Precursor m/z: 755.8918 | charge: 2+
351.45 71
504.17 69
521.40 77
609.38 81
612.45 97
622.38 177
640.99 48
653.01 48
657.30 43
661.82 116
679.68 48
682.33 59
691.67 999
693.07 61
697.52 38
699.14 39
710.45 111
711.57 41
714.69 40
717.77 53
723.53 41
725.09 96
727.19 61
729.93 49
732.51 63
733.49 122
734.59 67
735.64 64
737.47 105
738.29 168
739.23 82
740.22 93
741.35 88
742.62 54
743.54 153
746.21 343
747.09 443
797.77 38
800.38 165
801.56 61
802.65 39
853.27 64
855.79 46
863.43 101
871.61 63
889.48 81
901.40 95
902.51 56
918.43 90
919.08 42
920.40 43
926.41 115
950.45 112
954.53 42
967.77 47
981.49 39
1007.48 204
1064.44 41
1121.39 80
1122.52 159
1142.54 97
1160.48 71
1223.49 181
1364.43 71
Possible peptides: {"TSVTDGSLQTGLGFK": "99%"}
Modifications: none; Elemental formula: C65H107N17O24; Calculated monoisotopic mass: 1509.7675 Da; Error: +1.0 ppm; Matched intensity: 28%; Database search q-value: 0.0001; Observed mass: 1509.769 Da; Order not shown by the fragments: T1-S2, L8-Q9, T10-L12, G13-K15
Fragment matches: {"612.45": "y12++", "622.38": "y6", "661.82": "y13++", "747.09": "precursor-H2O++", "863.43": "y8", "889.48": "b9", "950.45": "y9", "1007.48": "y10", "1122.52": "y11", "1142.54": "b12-H2O", "1160.48": "b12", "1223.49": "y12"}

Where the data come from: Species in the dataset: Bathymodiolus thermophilus and Bathymodiolus azoricus. Recorded for this sample: material: gill tissue. Protein cleavage by trypsin. Low-resolution MS/MS; allow 0.5 m/z on fragment masses.